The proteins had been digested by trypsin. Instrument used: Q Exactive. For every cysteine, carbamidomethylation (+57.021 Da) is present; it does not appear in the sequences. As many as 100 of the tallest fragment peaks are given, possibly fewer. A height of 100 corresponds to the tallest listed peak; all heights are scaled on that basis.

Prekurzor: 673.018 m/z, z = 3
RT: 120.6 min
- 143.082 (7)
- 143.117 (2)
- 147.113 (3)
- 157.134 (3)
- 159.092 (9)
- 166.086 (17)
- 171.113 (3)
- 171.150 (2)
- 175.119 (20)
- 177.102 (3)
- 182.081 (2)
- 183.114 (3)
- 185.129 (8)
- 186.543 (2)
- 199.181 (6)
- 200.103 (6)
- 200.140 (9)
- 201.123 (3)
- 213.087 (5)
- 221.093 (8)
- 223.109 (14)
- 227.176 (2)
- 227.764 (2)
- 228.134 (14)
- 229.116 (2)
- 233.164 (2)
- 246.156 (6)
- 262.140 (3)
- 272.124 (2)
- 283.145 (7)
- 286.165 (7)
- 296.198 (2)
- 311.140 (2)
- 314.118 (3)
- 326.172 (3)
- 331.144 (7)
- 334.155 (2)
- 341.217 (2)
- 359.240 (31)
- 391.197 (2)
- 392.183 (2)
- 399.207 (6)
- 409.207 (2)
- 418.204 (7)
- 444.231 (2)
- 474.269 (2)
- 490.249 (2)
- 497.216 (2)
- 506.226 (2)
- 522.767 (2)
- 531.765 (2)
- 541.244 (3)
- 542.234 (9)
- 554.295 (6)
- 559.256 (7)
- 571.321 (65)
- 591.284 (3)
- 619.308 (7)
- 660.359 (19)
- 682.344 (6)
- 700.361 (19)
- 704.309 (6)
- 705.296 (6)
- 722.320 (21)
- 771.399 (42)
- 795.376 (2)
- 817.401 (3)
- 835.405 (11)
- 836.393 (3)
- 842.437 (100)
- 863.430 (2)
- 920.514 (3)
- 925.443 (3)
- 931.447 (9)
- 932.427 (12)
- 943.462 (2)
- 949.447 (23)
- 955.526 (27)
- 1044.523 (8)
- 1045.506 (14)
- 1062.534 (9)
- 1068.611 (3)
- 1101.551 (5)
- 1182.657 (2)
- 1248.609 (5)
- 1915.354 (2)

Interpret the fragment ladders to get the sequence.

Precursor m/z 673.018, charge 3+, neutral mass 2016.032 Da.

Series: y; read from: C-terminus; start: water plus a proton (19.018):
y1 175.119: +156.101 = R
y2 246.156: +71.037 = A
y3 359.240: +113.084 = L/I
y4 474.269: +115.029 = D
y5 571.321: +97.052 = P
y6 700.361: +129.040 = E
y7 771.399: +71.038 = A
y8 842.437: +71.038 = A
y9 955.526: +113.089 = L/I
y10 1068.611: +113.085 = L/I
y11 1182.657: +114.046 = N
From the last y ion up to MH+: 834.38 = unidentified residues

b series, read from the N-terminus, beginning at a proton (1.007):
b2 200.103: +199.096 = a gap that fits A + Q (order open)
b3 331.144: +131.041 = M
b4 444.231: +113.087 = L/I
b5 559.256: +115.025 = D
b6 722.320: +163.064 = Y
b7 835.405: +113.085 = L/I
b8 949.447: +114.042 = N
b9 1062.534: +113.087 = L/I

These singly charged ions give only part of the sequence: (199.096 Da)MLDYLNLLAAEPDLAR. Read L as L or I.

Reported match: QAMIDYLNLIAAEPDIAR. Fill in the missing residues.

199.096 = QA (calculated 199.096)
The peptide's calculated mass is 2016.035 Da.

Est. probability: 99%
Explained peaks: 175.119 is y1; 246.156 is y2; 359.240 is y3; 474.269 is y4; 571.321 is y5; 286.165 is y5^2; 700.361 is y6; 771.399 is y7; 842.437 is y8; 955.526 is y9; 1068.611 is y10; 1182.657 is y11; 200.103 is b2; 331.144 is b3; 444.231 is b4; 559.256 is b5; 722.320 is b6; 835.405 is b7; 949.447 is b8; 1062.534 is b9; 554.295 is y5-NH3; 682.344 is y6-H2O; 314.118 is b3-NH3; 541.244 is b5-H2O; 542.234 is b5-NH3; 704.309 is b6-H2O; 705.296 is b6-NH3; 817.401 is b7-H2O; 931.447 is b8-H2O; 932.427 is b8-NH3; 1044.523 is b9-H2O; 1045.506 is b9-NH3; 143.082 is internal-AA; 157.134 is internal-IA-CO; 185.129 is internal-IA; 199.181 is internal-LI-CO; 200.140 is internal-LN-CO; 213.087 is internal-PD; 227.176 is internal-LI; 228.134 is internal-LN; 272.124 is internal-AAE; 326.172 is internal-PDI; 341.217 is internal-LNL; 391.197 is internal-YLN; 392.183 is internal-IDY; 506.226 is internal-DYLN